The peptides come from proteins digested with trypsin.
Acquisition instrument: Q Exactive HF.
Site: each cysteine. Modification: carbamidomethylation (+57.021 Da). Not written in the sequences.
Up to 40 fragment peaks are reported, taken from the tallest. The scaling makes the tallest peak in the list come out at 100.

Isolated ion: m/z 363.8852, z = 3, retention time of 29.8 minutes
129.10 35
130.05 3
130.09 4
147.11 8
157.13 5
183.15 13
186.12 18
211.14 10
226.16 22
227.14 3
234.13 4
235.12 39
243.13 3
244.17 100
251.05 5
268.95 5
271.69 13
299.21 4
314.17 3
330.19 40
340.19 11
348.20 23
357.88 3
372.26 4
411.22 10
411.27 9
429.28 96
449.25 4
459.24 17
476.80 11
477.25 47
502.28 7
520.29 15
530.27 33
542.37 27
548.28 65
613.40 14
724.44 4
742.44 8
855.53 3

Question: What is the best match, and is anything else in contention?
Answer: HPLEALGKPK, 99%

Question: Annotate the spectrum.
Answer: 129.10 [y1-H2O] | 130.09 [y1-NH3] | 147.11 [y1] | 183.15 [int(PL-CO)] | 186.12 [int(GK)] | 211.14 [int(PL)] | 226.16 [y2-H2O] | 227.14 [y2-NH3] | 235.12 [b2] | 243.13 [int(LE)] | 244.17 [y2] | 271.69 [y5²⁺] | 299.21 [int(LGK)] | 314.17 [int(LEA)] | 330.19 [b3-H2O] | 340.19 [int(PLE)] | 348.20 [b3] | 357.88 [prec-H2O³⁺] | 372.26 [y3] | 411.22 [int(PLEA)] | 411.27 [y4-H2O] | 429.28 [y4] | 449.25 [a4] | 459.24 [b4-H2O] | 476.80 [y9²⁺] | 477.25 [b4] | 520.29 [a5] | 530.27 [b5-H2O] | 542.37 [y5] | 548.28 [b5] | 613.40 [y6] | 724.44 [y7-H2O] | 742.44 [y7] | 855.53 [y8]

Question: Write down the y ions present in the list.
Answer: y1, y2, y3, y4, y5, y6, y7, y8 and y9.

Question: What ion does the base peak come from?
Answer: The ion y2 accounts for m/z 244.17: the last 2 residues (PK), charge 1+.